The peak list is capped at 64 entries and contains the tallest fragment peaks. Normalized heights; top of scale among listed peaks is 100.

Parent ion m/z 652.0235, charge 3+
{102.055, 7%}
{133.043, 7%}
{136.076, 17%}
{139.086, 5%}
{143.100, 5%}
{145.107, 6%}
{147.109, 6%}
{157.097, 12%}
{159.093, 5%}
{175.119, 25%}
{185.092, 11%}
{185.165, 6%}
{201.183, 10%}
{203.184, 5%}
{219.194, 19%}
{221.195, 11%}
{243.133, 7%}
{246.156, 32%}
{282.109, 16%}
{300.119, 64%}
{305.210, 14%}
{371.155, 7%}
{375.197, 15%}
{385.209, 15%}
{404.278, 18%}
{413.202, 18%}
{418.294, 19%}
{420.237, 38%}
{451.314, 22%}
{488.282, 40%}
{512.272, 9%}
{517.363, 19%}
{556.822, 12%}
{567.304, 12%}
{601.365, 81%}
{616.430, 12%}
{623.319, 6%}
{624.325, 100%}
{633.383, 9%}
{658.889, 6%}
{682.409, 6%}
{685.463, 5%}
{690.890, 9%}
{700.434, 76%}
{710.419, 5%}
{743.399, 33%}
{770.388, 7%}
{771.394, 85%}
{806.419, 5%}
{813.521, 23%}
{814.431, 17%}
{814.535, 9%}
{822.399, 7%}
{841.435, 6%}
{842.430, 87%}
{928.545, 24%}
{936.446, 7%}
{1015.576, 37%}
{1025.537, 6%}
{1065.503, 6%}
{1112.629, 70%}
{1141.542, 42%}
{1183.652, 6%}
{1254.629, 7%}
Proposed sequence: [+304.2054]-DFGFAPSDIVILEAR
How sure: confident, 99%
Could also be: none
PTMs: an iTRAQ 8-plex tag on the N-terminus; Precursor mass error: -1.4 ppm; Intensity explained: 76%; Cleavages seen: 14 of 14; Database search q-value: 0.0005; Precursor neutral mass: 1953.049 Da; Order not fixed by the main ion series: none
Ion assignments: {"Imm-E": 102.055, "internal PS-CO": 157.097, "y1": 175.119, "internal PS": 185.092, "internal LE": 243.133, "y2": 246.156, "internal PSD-H2O": 282.109, "internal PSD": 300.119, "intact tag": 305.210, "internal APSD": 371.155, "y3": 375.197, "internal PSDI": 413.202, "b1": 420.237, "y4": 488.282, "internal PSDIV": 512.272, "y10^2": 556.822, "b2": 567.304, "y5": 601.365, "b3": 624.325, "y6": 700.434, "a4": 743.399, "b4": 771.394, "y7": 813.521, "b5": 842.430, "y8": 928.545, "y9": 1015.576, "y10": 1112.629, "b8": 1141.542, "y11": 1183.652, "b9": 1254.629}

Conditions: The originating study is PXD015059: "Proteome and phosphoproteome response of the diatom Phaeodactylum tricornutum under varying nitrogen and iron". The analysed material came from Phaeodactylum tricornutum. The protease here was trypsin. These spectra were measured on LTQ Orbitrap Velos.